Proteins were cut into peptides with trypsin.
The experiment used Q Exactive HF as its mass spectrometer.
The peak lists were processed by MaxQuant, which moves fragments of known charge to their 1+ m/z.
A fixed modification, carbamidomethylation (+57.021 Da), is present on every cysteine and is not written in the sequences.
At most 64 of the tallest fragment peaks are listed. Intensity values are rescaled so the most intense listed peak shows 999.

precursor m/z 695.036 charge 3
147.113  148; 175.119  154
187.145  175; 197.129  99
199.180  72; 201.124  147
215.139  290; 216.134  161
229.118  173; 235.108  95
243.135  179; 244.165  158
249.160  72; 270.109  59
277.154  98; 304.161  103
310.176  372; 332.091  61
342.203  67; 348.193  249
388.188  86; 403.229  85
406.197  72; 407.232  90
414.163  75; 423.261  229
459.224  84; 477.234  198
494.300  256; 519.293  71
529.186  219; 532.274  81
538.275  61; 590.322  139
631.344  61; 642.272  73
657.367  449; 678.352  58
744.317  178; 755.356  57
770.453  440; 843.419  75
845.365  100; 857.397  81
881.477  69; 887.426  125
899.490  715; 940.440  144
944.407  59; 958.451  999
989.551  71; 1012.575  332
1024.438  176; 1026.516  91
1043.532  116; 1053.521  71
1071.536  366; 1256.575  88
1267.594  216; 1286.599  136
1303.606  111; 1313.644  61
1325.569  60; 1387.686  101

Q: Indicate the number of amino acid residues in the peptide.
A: 18 residues in total.

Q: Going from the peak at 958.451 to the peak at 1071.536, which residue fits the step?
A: The gap comes to 113.085. The residue that fits is leucine or isoleucine (L/I), residue mass 113.084.

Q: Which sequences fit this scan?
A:
- LTSKPSNDDLLEIYALYK (secure)

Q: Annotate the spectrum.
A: 147.113 (y1), 187.145 (a2), 197.129 (b2-H2O), 201.124 (int DL-CO), 215.139 (b2), 216.134 (int SK), 229.118 (int DL), 235.108 (int YA), 243.135 (int LE), 249.160 (int IY-CO), 277.154 (int IY), 310.176 (y2), 342.203 (int DLL), 348.193 (int IYA), 388.188 (int EIY-H2O), 406.197 (int EIY), 414.163 (int PSND), 423.261 (y3), 477.234 (int EIYA), 494.300 (y4), 529.186 (int PSNDD), 642.272 (int PSNDDL), 657.367 (y5), 678.352 (y11++), 770.453 (y6), 843.419 (b8), 881.477 (y7-H2O), 899.490 (y7), 940.440 (b9-H2O), 958.451 (b9), 1012.575 (y8), 1053.521 (b10-H2O), 1071.536 (b10)